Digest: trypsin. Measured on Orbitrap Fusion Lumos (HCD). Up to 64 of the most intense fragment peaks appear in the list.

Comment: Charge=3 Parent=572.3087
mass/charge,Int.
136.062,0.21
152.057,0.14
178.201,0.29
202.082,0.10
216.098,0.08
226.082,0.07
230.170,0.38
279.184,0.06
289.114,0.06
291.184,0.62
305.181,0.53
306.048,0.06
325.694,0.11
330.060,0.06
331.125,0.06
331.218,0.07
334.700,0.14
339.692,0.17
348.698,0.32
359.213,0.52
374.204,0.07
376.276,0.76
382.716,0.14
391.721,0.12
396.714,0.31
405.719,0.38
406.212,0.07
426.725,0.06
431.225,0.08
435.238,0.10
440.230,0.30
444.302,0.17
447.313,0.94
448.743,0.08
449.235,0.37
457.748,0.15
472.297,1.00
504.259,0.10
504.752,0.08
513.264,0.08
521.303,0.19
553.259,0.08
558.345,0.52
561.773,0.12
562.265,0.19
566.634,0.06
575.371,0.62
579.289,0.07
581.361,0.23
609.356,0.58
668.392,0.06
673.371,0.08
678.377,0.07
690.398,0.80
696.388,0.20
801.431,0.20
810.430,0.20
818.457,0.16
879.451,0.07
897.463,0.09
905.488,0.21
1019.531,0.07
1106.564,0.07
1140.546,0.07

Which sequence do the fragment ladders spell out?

Neutral precursor mass: 1713.904 Da, from m/z 572.3087 at charge 3+.

y ladder from the C-terminus, baseline water + proton = 19.018:
y1 376.276: +357.258 = K(+229.16)
y2 447.313: +71.037 = A
y3 575.371: +128.058 = Q
y4 690.398: +115.027 = D
y5 818.457: +128.059 = Q
y6 905.488: +87.031 = S
y7 1019.531: +114.043 = N
y8 1106.564: +87.033 = S
Gap from the last y ion to MH+: 608.35 = an unresolved gap

b series | from N-terminus | start H+ (1.007):
b1 359.213: +358.206 = E with the terminal +229.16
b2 472.297: +113.084 = L/I
b3 609.356: +137.059 = H
b4 696.388: +87.032 = S
b5 810.430: +114.042 = N
b6 897.463: +87.033 = S
b8 1140.546: +243.083 = possibly D + Q, or E + N, or G + W
Going from the last b ion to the whole peptide (MH+ minus water): 556.35 = an unresolved gap

Result: (+229.16)-ELHSNSQDQAK(+229.16), 1713.905 Da (calculated). The masses do not tell L from I, so that choice is not read from the ladders.

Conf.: very strong
Labelled peaks: int SN = 202.082 | int SQ = 216.098 | tag ion = 230.170 | int SNS = 289.114 | b3^2 = 305.181 | int SQD = 331.125 | a1 = 331.218 | b4-H2O^2 = 339.692 | b4^2 = 348.698 | b1 = 359.213 | y1 = 376.276 | b5-H2O^2 = 396.714 | b5^2 = 405.719 | b6-H2O^2 = 440.230 | a2 = 444.302 | y2 = 447.313 | b6^2 = 449.235 | b2 = 472.297 | b7-H2O^2 = 504.259 | b7-NH3^2 = 504.752 | b7^2 = 513.264 | y3-NH3 = 558.345 | b8-H2O^2 = 561.773 | b8-NH3^2 = 562.265 | prec-NH3^3 = 566.634 | y3 = 575.371 | a3 = 581.361 | b3 = 609.356 | a4 = 668.392 | y4-NH3 = 673.371 | b4-H2O = 678.377 | y4 = 690.398 | b4 = 696.388 | y5-NH3 = 801.431 | b5 = 810.430 | y5 = 818.457 | b6-H2O = 879.451 | b6 = 897.463 | y6 = 905.488 | y7 = 1019.531 | y8 = 1106.564 | b8 = 1140.546